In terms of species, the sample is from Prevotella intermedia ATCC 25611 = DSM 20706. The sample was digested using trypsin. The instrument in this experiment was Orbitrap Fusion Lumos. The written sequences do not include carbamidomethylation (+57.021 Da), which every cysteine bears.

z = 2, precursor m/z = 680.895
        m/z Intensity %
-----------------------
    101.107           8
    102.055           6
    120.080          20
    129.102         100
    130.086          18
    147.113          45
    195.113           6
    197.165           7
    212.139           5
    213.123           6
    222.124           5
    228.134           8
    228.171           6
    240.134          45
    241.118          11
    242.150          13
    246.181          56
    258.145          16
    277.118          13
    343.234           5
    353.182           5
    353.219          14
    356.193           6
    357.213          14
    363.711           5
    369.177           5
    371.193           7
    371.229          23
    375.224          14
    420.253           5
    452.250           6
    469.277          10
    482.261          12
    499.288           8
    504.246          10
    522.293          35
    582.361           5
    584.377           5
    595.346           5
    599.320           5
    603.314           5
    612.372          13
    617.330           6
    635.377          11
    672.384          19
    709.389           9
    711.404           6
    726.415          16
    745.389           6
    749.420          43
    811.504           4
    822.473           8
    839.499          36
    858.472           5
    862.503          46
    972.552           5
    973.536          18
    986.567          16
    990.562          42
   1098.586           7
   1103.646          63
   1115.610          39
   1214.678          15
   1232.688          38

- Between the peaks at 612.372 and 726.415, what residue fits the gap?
  The spacing comes out at 114.043. That corresponds to asparagine (N), residue mass 114.043.

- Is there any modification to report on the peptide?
  No modifications to list.

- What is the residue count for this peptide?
  The peptide has 11 residues.

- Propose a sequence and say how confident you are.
  KEIQINIFEVK (99%)

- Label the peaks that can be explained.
  y1	147.11
y2	246.18
y3	375.22
y4	522.29
y5	635.38
y6	749.42
y7	862.50
y8	990.56
y9	1103.65
y10	1232.69
b2	258.15
b3	371.23
b4	499.29
b5	612.37
b6	726.42
b6^2	363.71
b7	839.50
b7^2	420.25
b8	986.57
b9	1115.61
b10	1214.68
y1-H2O	129.10
y1-NH3	130.09
y2-H2O	228.17
y3-H2O	357.21
y8-H2O	972.55
y8-NH3	973.54
b2-H2O	240.13
b2-NH3	241.12
b3-H2O	353.22
b4-NH3	482.26
b5-NH3	595.35
b6-NH3	709.39
b7-NH3	822.47
b9-NH3	1098.59
a1	101.11
a3	343.23
a5	584.38
a7	811.50
p-NH3^2	672.38
int(IN)	228.13
int(IQ)	242.15
int(FE)	277.12
int(EIQ-H2O)	353.18
int(QIN)	356.19
int(EIQ)	371.19
int(IQIN)	469.28
int(NIFE)	504.25
imm(E)	102.06
imm(F)	120.08